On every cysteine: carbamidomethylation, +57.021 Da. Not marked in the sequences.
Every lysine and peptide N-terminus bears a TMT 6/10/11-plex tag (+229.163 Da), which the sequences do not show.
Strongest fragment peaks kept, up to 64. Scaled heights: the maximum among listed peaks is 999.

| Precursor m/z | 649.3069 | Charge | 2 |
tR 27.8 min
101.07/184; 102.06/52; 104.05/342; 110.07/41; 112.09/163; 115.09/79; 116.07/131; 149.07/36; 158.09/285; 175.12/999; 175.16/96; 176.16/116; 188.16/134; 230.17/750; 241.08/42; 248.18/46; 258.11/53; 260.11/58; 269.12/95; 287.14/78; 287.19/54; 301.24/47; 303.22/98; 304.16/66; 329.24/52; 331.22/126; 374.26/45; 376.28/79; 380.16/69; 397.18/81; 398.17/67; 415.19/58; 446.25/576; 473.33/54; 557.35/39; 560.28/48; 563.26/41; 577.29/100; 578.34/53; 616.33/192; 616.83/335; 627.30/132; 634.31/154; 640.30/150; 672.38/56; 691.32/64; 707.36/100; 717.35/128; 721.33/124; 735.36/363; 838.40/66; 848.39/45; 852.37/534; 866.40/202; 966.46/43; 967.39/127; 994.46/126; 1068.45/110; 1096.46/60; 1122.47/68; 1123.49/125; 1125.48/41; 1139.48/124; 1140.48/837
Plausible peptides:
1. TDMGTMQER (99%)
Modified residues: only the fixed ones
Chemical formula: C48[13C]4H89N14[15N]O19S2
Precursor error: -1.0 ppm
Explained intensity: 64%
Bonds covered: 8 of 8
Measured neutral mass: 1296.599 Da
Specificity: one end was not made by the enzyme
Residues whose order the peaks leave open: none
Assignments: 101.07 (imm(Q)), 102.06 (imm(E)), 104.05 (imm(M)), 112.09 (imm(R-NH3)), 158.09 (y1-NH3+), 175.12 (y1+), 230.17 (intact tag), 258.11 (int QE), 260.11 (int MQ), 287.14 (y2-NH3+), 303.22 (a1+), 304.16 (y2+), 331.22 (b1+), 415.19 (y3-NH3+), 446.25 (b2+), 563.26 (y4+), 577.29 (b3+), 634.31 (b4+), 640.30 (parent-H2O++), 707.36 (a5+), 717.35 (b5-H2O+), 721.33 (y6+), 735.36 (b5+), 838.40 (a6+), 848.39 (b6-H2O+), 852.37 (y7+), 866.40 (b6+), 966.46 (a7+), 967.39 (y8+), 994.46 (b7+), 1123.49 (b8+)

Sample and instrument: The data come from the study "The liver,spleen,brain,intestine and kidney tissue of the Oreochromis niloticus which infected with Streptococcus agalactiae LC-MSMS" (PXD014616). Species sampled: Oreochromis niloticus niloticus. The sample: fraction: 5. Digestion was done with trypsin. Which instrument and fragmentation? Q Exactive and HCD.